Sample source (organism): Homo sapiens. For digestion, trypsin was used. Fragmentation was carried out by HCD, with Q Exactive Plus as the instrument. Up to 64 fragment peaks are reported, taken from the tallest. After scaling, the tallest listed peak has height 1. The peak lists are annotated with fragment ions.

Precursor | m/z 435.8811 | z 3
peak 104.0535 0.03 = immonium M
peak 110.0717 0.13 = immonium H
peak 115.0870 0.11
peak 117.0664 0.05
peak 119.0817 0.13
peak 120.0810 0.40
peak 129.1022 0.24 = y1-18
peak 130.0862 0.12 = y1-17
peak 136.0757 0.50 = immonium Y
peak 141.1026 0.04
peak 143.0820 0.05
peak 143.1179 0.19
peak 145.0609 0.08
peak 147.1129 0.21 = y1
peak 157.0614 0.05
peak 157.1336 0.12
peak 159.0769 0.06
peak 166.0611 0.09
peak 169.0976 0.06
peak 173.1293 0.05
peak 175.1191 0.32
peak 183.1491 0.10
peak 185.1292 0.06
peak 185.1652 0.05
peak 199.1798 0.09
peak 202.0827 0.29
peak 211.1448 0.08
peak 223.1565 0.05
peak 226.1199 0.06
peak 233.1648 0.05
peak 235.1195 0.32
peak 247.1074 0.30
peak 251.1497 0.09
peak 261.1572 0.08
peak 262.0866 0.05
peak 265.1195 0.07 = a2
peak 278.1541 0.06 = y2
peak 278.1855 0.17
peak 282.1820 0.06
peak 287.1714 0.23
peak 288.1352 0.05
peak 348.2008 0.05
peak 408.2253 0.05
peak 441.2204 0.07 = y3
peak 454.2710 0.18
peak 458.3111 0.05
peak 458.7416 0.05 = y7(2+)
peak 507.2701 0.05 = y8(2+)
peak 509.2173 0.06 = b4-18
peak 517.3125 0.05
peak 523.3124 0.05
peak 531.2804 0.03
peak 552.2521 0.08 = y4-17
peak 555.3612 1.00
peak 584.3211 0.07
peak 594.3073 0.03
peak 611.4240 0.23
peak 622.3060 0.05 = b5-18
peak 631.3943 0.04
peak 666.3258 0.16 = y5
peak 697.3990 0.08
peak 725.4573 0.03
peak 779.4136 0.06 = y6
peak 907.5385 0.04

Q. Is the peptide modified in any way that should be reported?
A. No, there is none to report.

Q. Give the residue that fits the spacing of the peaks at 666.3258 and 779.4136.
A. gap=113.0878; residue=leucine or isoleucine (L/I); residue mass=113.0841

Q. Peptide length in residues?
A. Number of residues: 10.

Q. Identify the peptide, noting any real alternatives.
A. {"EYPHLPQYMK": 0.99}

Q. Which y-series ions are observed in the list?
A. y1, y2, y3, y5, y6, y7 and y8.

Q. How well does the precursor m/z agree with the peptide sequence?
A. Compared with the calculated m/z (435.8814), the error amounts to -0.7 ppm.

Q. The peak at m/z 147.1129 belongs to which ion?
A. The annotation at m/z 147.1129 is y1, which stands for the last residue (K), charge 1+.